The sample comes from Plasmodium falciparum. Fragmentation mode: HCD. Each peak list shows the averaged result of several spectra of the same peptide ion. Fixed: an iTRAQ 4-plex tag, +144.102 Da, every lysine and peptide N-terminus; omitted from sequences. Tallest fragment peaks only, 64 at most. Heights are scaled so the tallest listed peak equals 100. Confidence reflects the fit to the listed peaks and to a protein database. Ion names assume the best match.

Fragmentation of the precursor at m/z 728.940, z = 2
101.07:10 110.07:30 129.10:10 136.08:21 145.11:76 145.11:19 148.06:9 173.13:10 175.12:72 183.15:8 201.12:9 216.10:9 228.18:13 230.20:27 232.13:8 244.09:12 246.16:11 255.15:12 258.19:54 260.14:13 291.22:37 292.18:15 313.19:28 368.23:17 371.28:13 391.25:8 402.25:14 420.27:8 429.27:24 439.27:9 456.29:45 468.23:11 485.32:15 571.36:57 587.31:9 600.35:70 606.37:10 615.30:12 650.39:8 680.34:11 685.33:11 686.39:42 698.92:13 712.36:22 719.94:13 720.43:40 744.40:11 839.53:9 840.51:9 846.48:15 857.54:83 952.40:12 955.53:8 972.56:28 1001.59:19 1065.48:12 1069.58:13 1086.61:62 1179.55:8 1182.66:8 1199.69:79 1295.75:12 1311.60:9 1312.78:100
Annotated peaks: 145.11 whole tag, 175.12 y1, 230.20 a1, 246.16 y2, 258.19 b1, 371.28 b2, 402.25 int EK, 420.27 y6-H2O^2, 429.27 y6^2, 439.27 y4-NH3, 456.29 y4, 485.32 b3, 600.35 b4, 606.37 b8^2, 712.36 b5-NH3, 719.94 precursor-H2O^2, 720.43 precursor-NH3^2, 839.53 y6-H2O, 840.51 y6-NH3, 857.54 y6, 955.53 y7-NH3, 972.56 y7, 1001.59 b6, 1069.58 y8-NH3, 1086.61 y8, 1182.66 y9-NH3, 1199.69 y9
Best candidate: LLNDEKPLAR
Confidence: 99%
Modified residues: only the fixed ones | Calculated monoisotopic mass: 1455.8653 Da | Order taken from the database: E5-K6, P7-L8